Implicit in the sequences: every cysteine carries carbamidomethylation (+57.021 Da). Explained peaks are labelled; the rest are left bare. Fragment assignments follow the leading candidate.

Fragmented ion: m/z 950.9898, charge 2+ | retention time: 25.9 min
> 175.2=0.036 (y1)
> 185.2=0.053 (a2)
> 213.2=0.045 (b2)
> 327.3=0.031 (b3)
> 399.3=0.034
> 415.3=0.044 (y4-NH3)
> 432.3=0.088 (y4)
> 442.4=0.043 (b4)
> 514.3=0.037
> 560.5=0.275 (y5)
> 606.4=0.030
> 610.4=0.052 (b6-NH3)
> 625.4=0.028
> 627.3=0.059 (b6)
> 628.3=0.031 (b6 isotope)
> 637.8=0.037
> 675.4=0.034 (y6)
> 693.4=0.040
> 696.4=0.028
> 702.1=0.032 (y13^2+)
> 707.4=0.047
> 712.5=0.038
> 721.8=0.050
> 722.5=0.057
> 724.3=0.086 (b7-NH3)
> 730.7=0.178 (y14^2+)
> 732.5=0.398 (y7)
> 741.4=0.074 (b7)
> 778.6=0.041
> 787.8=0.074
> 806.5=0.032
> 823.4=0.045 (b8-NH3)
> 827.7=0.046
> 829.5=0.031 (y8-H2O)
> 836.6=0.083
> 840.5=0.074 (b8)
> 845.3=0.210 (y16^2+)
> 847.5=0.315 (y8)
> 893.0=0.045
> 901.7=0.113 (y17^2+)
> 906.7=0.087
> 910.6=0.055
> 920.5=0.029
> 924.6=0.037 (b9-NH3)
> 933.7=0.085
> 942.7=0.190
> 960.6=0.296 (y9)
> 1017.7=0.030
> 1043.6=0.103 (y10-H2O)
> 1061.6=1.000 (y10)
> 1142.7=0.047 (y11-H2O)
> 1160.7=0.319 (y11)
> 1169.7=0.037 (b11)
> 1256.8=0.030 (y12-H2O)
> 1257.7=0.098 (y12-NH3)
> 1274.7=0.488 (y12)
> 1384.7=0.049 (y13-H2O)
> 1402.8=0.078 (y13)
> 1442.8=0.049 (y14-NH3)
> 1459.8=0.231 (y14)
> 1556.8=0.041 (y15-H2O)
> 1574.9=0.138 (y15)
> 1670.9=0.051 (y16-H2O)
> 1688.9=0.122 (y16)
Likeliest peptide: VLNDGQNVTLDGDKGTVR
Probability: 0.99
Calculated monoisotopic mass: 1899.9650 Da | Intensity explained: 82% | Backbone bonds with an ion: 15 of 17

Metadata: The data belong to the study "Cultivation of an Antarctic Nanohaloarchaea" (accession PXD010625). Recorded for this sample: run type: fraction series; organism: Candidatus Nanohaloarchaeum antarcticus with Halorubrum lacusprofundi (enrichment co-culture); material: cells (whole cell protein extract); extract: SDS-PAGE gel slice, in-gel trypsin digest; fraction: gel slice 95-175 kDa. The peptides come from proteins digested with trypsin. Instrument for these spectra: Orbitrap Fusion Lumos. Fragment tolerance: 0.5 m/z.